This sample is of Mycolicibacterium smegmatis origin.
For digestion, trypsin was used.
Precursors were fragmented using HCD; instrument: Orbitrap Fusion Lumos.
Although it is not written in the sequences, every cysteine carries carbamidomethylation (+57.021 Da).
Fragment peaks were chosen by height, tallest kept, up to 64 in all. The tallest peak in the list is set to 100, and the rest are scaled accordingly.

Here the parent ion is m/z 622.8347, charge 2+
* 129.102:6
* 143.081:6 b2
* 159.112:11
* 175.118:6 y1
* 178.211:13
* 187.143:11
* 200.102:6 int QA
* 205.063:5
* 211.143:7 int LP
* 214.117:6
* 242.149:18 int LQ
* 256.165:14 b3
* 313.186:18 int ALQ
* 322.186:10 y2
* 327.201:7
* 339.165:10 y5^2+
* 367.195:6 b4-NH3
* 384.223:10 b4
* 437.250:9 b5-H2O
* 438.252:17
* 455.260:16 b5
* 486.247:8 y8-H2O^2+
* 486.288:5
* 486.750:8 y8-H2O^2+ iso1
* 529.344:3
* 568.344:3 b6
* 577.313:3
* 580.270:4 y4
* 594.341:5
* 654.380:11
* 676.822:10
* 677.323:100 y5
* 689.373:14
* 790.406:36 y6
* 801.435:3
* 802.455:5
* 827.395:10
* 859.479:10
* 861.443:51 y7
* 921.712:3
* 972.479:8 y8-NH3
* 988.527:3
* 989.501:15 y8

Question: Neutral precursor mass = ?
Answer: It is 1243.655 Da, since (m/z − 1.00728) × 2 gives that value.

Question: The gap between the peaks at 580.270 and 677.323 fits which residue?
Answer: They sit 97.053 apart, and that matches proline (P) (residue mass 97.053).

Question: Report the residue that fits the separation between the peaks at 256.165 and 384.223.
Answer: The gap is 128.058, which matches glutamine (Q), residue mass 128.059.

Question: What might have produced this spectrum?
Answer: AALQALPEEFR
Estimated probability: 0.99

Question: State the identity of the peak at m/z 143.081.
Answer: Ion b2 is the peak at m/z 143.081: the first 2 residues (AA), charge 1+.